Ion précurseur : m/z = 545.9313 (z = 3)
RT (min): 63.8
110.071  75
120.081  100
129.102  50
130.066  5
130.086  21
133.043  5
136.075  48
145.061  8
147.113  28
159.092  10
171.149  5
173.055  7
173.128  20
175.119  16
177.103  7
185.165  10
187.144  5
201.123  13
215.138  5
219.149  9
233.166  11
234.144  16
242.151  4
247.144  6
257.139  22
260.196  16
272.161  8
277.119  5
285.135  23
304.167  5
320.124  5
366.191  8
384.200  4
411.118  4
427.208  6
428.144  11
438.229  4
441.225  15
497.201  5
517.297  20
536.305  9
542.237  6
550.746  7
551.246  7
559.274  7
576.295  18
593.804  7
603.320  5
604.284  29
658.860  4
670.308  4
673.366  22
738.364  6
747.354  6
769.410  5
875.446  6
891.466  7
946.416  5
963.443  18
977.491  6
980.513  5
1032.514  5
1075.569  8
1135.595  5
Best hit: HFVGYPT[Dehydrated]NSDFELK (likely, 80%); alternatively none of these (long shot, 20%)
Peak identities:
imm H 110.071
imm F 120.081
y1-18 129.102
y1-17 130.086
imm Y 136.075
y1 147.113
int. FV-28 219.149
int. FV 247.144
a2 257.139
y2 260.196
int. FE 277.119
b2 285.135
int. FVG 304.167
b3-18 366.191
b3 384.200
b4 441.225
int. PT[Dehydrated]NSD 497.201
y4 536.305
b10-17^2 542.237
b10^2 550.746
b10^2 M+1 551.246
a5 576.295
b5 604.284
y6 738.364
y9 1032.514

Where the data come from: Sample from Homo sapiens. The sample: material: urine; method: Orbitrap Exploris 480, FAIMS 3 compensation voltages, 180 min gradient. The peptides result from digestion with trypsin. The fragmentation method was HCD.